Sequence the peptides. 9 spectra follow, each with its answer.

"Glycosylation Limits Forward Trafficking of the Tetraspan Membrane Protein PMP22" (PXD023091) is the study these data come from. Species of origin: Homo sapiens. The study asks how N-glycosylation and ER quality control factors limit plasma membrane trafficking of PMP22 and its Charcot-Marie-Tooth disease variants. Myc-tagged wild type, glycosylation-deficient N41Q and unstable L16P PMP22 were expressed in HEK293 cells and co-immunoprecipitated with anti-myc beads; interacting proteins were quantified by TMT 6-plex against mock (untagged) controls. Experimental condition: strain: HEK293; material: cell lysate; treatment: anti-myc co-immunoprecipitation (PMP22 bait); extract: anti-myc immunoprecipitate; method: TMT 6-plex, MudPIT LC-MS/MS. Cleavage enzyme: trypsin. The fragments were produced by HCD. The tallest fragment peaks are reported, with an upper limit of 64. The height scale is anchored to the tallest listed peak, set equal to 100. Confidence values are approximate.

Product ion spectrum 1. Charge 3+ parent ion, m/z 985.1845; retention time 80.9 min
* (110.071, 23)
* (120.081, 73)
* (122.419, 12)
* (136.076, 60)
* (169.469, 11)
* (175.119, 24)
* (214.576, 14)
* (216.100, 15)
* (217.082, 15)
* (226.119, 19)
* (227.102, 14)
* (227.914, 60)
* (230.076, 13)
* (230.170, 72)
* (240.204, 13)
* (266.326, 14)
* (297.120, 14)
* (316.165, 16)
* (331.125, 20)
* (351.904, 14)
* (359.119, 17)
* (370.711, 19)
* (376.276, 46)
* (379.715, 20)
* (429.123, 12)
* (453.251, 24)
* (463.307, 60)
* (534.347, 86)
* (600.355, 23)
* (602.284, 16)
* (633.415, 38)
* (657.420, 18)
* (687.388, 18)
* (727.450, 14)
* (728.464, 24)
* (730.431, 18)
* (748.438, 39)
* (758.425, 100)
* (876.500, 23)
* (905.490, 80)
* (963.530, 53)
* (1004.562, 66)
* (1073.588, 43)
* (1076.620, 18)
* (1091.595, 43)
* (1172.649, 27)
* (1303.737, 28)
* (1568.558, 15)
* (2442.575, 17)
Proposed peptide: (tmt)-EIQSAFVSVLSENDELSQDVASK(tmt)
Conf.: 99%
Modifications: a TMT 6/10/11-plex tag on the N-terminus and a TMT 6/10/11-plex tag on K23
Elemental formula: C122[13C]8H211N29[15N]2O46
Precursor error: -0.6 ppm
Intensity explained: 68%
Backbone bonds with an ion: 15 of 22
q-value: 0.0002
Explained peaks: 120.081 [imm(F)] | 216.100 [int(QS)] | 217.082 [int(SE)] | 230.076 [int(ND)] | 230.170 [intact tag] | 331.125 [int(SEN)] | 359.119 [int(END)] | 376.276 [y1] | 463.307 [y2] | 534.347 [y3] | 600.355 [b3] | 633.415 [y4] | 687.388 [b4] | 730.431 [y5-H2O] | 748.438 [y5] | 758.425 [b5] | 876.500 [y6] | 905.490 [b6] | 963.530 [y7] | 1004.562 [b7] | 1073.588 [b8-H2O] | 1076.620 [y8] | 1091.595 [b8] | 1172.649 [b9-H2O] | 1303.737 [b10]

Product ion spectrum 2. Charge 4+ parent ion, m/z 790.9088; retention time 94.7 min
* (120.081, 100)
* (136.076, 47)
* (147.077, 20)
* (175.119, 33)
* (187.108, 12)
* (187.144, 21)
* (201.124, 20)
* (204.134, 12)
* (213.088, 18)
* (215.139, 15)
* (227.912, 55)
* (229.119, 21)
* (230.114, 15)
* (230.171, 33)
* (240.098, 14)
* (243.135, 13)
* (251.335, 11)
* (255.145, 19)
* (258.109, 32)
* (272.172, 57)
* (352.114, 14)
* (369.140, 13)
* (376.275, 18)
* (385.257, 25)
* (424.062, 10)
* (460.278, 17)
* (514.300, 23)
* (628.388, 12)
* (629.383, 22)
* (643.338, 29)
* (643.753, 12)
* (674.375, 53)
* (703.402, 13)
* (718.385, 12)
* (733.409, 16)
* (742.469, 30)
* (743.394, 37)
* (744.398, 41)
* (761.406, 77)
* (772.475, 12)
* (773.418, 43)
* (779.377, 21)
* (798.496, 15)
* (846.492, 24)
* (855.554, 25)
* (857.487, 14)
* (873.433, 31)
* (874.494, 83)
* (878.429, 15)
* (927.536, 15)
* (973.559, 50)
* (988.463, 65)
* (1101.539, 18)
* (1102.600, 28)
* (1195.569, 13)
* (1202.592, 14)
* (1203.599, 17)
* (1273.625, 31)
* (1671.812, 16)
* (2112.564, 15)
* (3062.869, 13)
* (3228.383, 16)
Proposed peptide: (tmt)-VMVDSLVEQEIQTSVATLDETEELPR
Conf.: 99%
Modifications: a TMT 6/10/11-plex tag on the N-terminus
Elemental formula: C132[13C]4H227N32[15N]O50S
Precursor error: +0.0 ppm
Intensity explained: 61%
Backbone bonds with an ion: 17 of 25
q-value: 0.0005
Explained peaks: 175.119 [y1] | 187.108 [int(SV)] | 187.144 [int(TL-CO)] | 201.124 [int(SL)] | 215.139 [int(TL)] | 229.119 [int(VE)] | 230.114 [int(QT)] | 230.171 [intact tag] | 240.098 [int(EQ-H2O)] | 243.135 [int(EI)] | 255.145 [y2-NH3] | 258.109 [int(EQ)] | 272.172 [y2] | 385.257 [y3] | 460.278 [b2] | 514.300 [y4] | 643.338 [y5] | 674.375 [b4] | 733.409 [a5] | 743.394 [b5-H2O] | 744.398 [y6] | 761.406 [b5] | 846.492 [a6] | 873.433 [y7] | 874.494 [b6] | 973.559 [b7] | 988.463 [y8] | 1101.539 [y9] | 1102.600 [b8] | 1202.592 [y10] | 1203.599 [y10 M+1] | 1273.625 [y11] | 1671.812 [y15-NH3]

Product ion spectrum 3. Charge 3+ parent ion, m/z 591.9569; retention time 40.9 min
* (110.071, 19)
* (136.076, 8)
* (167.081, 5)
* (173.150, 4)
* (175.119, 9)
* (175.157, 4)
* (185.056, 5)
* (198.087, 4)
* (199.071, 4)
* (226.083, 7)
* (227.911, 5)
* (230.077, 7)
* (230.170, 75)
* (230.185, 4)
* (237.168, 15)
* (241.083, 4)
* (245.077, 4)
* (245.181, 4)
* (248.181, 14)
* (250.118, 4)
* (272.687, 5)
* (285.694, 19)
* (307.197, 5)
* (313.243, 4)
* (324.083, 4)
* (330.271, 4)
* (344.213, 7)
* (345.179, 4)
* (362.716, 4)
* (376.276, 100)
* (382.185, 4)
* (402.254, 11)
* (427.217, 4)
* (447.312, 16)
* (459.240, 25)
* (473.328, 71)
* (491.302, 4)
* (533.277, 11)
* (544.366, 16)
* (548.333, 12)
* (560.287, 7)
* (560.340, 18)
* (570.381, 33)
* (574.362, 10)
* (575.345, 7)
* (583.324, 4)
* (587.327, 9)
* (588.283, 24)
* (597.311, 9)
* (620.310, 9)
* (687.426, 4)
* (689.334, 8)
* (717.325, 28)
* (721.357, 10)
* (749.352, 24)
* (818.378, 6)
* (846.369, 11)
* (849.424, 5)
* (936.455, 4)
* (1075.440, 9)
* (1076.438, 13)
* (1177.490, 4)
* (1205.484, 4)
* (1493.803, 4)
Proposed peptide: (tmt)-GGDEEENDEPPK(tmt)
Conf.: 99%
Modifications: a TMT 6/10/11-plex tag on the N-terminus and a TMT 6/10/11-plex tag on K12
Elemental formula: C68[13C]8H118N16[15N]2O30
Precursor error: +1.0 ppm
Intensity explained: 56%
Backbone bonds with an ion: 9 of 11
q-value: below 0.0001
Explained peaks: 230.077 [int(ND)] | 230.170 [intact tag] | 237.168 [y2++] | 245.077 [int(DE)] | 285.694 [y3++] | 344.213 [b2] | 376.276 [y1] | 459.240 [b3] | 473.328 [y2] | 560.287 [a4] | 570.381 [y3] | 588.283 [b4] | 689.334 [a5] | 717.325 [b5] | 818.378 [a6] | 846.369 [b6] | 1075.440 [b8]

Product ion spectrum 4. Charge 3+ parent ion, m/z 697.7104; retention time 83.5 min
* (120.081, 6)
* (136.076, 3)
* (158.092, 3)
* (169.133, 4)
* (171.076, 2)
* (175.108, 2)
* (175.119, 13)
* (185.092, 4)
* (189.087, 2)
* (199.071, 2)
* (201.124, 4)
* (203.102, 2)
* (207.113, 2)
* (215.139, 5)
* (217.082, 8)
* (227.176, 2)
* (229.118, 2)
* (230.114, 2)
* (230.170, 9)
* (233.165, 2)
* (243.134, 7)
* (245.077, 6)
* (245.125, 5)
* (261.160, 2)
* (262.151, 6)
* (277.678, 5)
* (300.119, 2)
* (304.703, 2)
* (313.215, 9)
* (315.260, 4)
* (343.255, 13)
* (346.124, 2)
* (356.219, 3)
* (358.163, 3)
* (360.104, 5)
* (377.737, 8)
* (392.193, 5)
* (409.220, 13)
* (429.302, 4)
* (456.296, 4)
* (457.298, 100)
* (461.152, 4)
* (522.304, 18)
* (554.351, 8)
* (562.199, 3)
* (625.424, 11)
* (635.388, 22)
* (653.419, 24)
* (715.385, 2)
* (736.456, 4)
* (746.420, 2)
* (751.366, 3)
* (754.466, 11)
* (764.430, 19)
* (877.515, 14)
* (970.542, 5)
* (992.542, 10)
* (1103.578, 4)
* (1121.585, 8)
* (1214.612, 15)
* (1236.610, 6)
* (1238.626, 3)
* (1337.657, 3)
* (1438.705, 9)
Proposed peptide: (tmt)-LNPVTTDEDLEIIFSR
Conf.: 99%
Modifications: a TMT 6/10/11-plex tag on the N-terminus
Elemental formula: C90[13C]4H152N21[15N]O31
Precursor error: -0.2 ppm
Intensity explained: 89%
Backbone bonds with an ion: 15 of 15
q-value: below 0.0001
Explained peaks: 120.081 [imm(F)] | 158.092 [y1-NH3] | 175.108 [int(TT-CO)] | 175.119 [y1] | 185.092 [int(TT-H2O)] | 189.087 [int(TD-CO)] | 199.071 [int(TD-H2O)] | 201.124 [int(VT)] | 203.102 [int(TT)] | 215.139 [int(LE-CO)] | 217.082 [int(TD)] | 227.176 [int(II)] | 229.118 [int(DL)] | 230.170 [intact tag] | 233.165 [int(IF-CO)] | 243.134 [int(LE)] | 245.077 [int(DE)] | 245.125 [y2-NH3] | 261.160 [int(IF)] | 262.151 [y2] | 315.260 [a1] | 343.255 [b1] | 346.124 [int(TDE)] | 356.219 [int(LEI)] | 358.163 [int(EDL)] | 360.104 [int(DED)] | 392.193 [y3-NH3] | 409.220 [y3] | 429.302 [a2] | 457.298 [b2] | 461.152 [int(TDED)] | 522.304 [y4] | 554.351 [b3] | 625.424 [a4] | 635.388 [y5] | 653.419 [b4] | 736.456 [b5-H2O] | 746.420 [y6-H2O] | 754.466 [b5] | 764.430 [y6] | 877.515 [y7] | 970.542 [b7] | 992.542 [y8] | 1103.578 [y9-H2O] | 1121.585 [y9] | 1214.612 [b9] | 1236.610 [y10] | 1337.657 [y11] | 1438.705 [y12]

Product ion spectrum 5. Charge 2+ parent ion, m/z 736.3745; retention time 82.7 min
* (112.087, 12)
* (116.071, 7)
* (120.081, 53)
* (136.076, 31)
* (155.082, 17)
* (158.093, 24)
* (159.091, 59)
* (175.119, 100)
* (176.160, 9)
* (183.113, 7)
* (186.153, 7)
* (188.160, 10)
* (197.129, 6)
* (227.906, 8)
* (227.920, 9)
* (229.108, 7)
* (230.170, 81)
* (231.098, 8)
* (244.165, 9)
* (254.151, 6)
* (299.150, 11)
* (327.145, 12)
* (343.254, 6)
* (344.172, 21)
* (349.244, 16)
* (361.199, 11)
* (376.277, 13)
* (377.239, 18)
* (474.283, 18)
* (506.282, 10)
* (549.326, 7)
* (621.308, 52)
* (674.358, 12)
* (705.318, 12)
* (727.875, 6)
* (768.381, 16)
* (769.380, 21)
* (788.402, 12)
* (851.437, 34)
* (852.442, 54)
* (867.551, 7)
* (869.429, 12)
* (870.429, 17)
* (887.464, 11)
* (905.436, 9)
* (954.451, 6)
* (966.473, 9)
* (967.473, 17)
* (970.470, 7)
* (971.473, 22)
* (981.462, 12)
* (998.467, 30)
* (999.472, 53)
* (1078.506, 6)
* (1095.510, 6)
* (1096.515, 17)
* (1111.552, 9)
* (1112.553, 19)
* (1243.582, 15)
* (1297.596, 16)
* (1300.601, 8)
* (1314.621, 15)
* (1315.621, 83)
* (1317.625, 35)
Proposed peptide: (tmt)-FEDFTELWR
Conf.: 99%
Modifications: a TMT 6/10/11-plex tag on the N-terminus
Elemental formula: C67[13C]4H99N14[15N]O19
Precursor error: -0.1 ppm
Intensity explained: 47%
Backbone bonds with an ion: 8 of 8
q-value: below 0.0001
Explained peaks: 112.087 [imm(R-NH3)] | 120.081 [imm(F)] | 158.093 [y1-NH3] | 159.091 [imm(W)] | 175.119 [y1] | 230.170 [intact tag] | 344.172 [y2-NH3] | 349.244 [a1] | 361.199 [y2] | 377.239 [b1] | 474.283 [y3] | 506.282 [b2] | 621.308 [b3] | 768.381 [b4] | 851.437 [y6] | 869.429 [b5] | 966.473 [y7] | 970.470 [a6] | 998.467 [b6] | 1095.510 [y8] | 1111.552 [b7]

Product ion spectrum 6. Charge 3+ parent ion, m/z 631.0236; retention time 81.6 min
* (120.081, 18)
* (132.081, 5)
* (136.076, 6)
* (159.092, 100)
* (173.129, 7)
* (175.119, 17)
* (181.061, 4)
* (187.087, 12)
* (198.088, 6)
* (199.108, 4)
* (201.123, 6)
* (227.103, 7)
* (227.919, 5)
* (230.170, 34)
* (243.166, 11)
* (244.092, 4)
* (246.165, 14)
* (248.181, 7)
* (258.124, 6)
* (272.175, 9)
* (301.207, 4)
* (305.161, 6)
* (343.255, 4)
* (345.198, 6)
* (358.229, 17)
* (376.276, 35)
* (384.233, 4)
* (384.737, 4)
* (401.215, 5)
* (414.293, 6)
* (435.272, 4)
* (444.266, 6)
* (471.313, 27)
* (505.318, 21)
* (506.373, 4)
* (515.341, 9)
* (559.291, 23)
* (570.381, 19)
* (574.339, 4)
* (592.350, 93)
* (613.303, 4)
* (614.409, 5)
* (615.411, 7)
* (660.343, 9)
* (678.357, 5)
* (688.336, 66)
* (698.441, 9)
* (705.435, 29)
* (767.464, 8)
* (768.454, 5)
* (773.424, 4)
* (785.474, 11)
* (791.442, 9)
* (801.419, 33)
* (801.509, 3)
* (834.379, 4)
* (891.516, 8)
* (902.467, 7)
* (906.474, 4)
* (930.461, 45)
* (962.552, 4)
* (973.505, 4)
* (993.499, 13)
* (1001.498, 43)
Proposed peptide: (tmt)-QIVQSISDLNEIFR
Conf.: 99%
Modifications: a TMT 6/10/11-plex tag on the N-terminus
Elemental formula: C81[13C]4H140N21[15N]O26
Precursor error: +4.0 ppm
Intensity explained: 23%
Backbone bonds with an ion: 11 of 13
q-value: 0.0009
Explained peaks: 120.081 [imm(F)] | 175.119 [y1] | 230.170 [intact tag] | 305.161 [y2-NH3] | 358.229 [b1] | 435.272 [y3] | 471.313 [b2] | 570.381 [b3] | 660.343 [y5-H2O] | 678.357 [y5] | 698.441 [b4] | 767.464 [b5-H2O] | 773.424 [y6-H2O] | 785.474 [b5] | 791.442 [y6] | 906.474 [y7] | 993.499 [y8]

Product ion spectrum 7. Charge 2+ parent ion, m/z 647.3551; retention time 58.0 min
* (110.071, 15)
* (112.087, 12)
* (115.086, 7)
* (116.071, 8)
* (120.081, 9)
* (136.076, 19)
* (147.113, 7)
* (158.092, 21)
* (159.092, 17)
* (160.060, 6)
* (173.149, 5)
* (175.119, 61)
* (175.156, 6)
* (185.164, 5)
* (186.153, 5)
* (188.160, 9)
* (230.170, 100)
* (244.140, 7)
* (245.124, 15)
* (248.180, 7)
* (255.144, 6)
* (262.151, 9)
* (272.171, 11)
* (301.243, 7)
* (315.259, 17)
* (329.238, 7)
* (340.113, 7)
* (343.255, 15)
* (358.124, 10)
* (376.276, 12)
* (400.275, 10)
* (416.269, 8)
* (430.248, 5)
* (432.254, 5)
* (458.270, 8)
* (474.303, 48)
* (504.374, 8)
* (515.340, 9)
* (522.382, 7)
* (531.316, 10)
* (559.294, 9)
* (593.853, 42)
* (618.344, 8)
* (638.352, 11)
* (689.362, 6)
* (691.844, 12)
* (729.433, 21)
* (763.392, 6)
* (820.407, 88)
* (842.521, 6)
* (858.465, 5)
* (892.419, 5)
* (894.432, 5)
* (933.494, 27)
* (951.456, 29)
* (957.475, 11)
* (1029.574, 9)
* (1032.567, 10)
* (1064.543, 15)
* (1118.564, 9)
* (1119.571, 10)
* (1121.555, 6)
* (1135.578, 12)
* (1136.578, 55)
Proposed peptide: (tmt)-LGMSSDLVSR
Conf.: 99%
Modifications: a TMT 6/10/11-plex tag on the N-terminus
Elemental formula: C51[13C]4H97N14[15N]O18S
Precursor error: -0.4 ppm
Intensity explained: 52%
Backbone bonds with an ion: 8 of 9
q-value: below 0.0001
Explained peaks: 112.087 [imm(R-NH3)] | 158.092 [y1-NH3] | 175.119 [y1] | 230.170 [intact tag] | 244.140 [y2-H2O] | 245.124 [y2-NH3] | 262.151 [y2] | 315.259 [a1] | 343.255 [b1] | 400.275 [b2] | 474.303 [y4] | 531.316 [b3] | 618.344 [b4] | 638.352 [precursor-H2O++] | 763.392 [y7] | 820.407 [b6] | 894.432 [y8] | 933.494 [b7] | 951.456 [y9] | 1032.567 [b8]

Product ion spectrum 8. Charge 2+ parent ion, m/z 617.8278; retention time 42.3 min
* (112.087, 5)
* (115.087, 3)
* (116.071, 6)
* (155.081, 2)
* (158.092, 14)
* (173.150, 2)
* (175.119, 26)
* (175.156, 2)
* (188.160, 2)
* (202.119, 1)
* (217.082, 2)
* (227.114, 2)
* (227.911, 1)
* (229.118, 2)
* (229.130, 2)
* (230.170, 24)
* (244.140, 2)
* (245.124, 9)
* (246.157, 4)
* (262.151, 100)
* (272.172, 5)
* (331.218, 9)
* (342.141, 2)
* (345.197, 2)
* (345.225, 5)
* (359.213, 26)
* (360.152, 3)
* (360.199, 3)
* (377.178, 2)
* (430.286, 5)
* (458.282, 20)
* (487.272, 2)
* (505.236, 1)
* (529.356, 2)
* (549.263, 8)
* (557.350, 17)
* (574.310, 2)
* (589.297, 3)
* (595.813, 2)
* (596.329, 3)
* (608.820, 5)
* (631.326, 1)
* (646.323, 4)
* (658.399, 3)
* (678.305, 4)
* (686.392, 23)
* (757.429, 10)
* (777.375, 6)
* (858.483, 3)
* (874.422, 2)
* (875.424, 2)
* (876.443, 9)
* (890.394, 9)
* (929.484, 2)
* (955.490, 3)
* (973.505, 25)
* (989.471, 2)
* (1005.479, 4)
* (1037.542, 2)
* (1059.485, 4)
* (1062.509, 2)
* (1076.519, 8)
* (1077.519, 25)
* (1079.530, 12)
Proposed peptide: (tmt)-EVVEATDSR
Conf.: 99%
Modifications: a TMT 6/10/11-plex tag on the N-terminus
Elemental formula: C48[13C]4H88N13[15N]O20
Precursor error: +0.5 ppm
Intensity explained: 73%
Backbone bonds with an ion: 8 of 8
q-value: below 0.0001
Explained peaks: 112.087 [imm(R-NH3)] | 158.092 [y1-NH3] | 175.119 [y1] | 217.082 [int(TD)] | 229.118 [int(VE)] | 230.170 [intact tag] | 244.140 [y2-H2O] | 245.124 [y2-NH3] | 262.151 [y2] | 331.218 [a1] | 359.213 [b1] | 360.152 [y3-NH3] | 377.178 [y3] | 430.286 [a2] | 458.282 [b2] | 529.356 [a3] | 549.263 [y5] | 557.350 [b3] | 608.820 [precursor-H2O++] | 658.399 [a4] | 678.305 [y6] | 686.392 [b4] | 757.429 [b5] | 777.375 [y7] | 858.483 [b6] | 876.443 [y8] | 955.490 [b7-H2O] | 973.505 [b7]

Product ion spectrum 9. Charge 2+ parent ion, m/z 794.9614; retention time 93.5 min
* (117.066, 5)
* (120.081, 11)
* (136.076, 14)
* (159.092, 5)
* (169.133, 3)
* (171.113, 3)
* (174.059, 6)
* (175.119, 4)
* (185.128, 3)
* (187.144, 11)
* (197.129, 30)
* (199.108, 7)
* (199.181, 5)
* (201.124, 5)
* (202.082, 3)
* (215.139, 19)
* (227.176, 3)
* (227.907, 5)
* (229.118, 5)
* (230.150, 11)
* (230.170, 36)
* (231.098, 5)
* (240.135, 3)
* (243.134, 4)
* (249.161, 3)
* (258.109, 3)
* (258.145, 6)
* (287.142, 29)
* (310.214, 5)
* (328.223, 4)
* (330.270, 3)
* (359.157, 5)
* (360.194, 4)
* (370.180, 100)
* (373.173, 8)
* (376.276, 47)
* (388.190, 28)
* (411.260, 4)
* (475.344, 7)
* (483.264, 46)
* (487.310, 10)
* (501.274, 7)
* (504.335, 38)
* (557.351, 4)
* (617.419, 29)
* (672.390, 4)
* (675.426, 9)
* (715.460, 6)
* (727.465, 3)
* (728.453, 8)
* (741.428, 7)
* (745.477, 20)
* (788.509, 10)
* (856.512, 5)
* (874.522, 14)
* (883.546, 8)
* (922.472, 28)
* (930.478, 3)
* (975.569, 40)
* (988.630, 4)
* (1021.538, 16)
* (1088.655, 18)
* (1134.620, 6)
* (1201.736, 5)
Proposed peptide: (ac)-MITLITEQLQK(tmt)
Conf.: 99%
Modifications: acetylation on the N-terminus and a TMT 6/10/11-plex tag on K11
Elemental formula: C68[13C]4H126N15[15N]O21S
Precursor error: -1.7 ppm
Intensity explained: 72%
Backbone bonds with an ion: 10 of 10
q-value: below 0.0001
Explained peaks: 174.059 [b1] | 187.144 [int(IT-CO)] | 197.129 [int(IT-H2O)] | 199.181 [int(LI-CO)] | 215.139 [int(IT)] | 227.176 [int(LI)] | 230.170 [intact tag] | 231.098 [int(TE)] | 258.109 [int(EQ)] | 287.142 [b2] | 310.214 [int(ITL-H2O)] | 328.223 [int(ITL)] | 359.157 [int(TEQ)] | 360.194 [a3] | 370.180 [b3-H2O] | 376.276 [y1] | 388.190 [b3] | 483.264 [b4-H2O] | 487.310 [y2-NH3] | 501.274 [b4] | 504.335 [y2] | 617.419 [y3] | 727.465 [y4-H2O] | 728.453 [y4-NH3] | 745.477 [y4] | 856.512 [y5-H2O] | 874.522 [y5] | 975.569 [y6] | 1088.655 [y7] | 1201.736 [y8]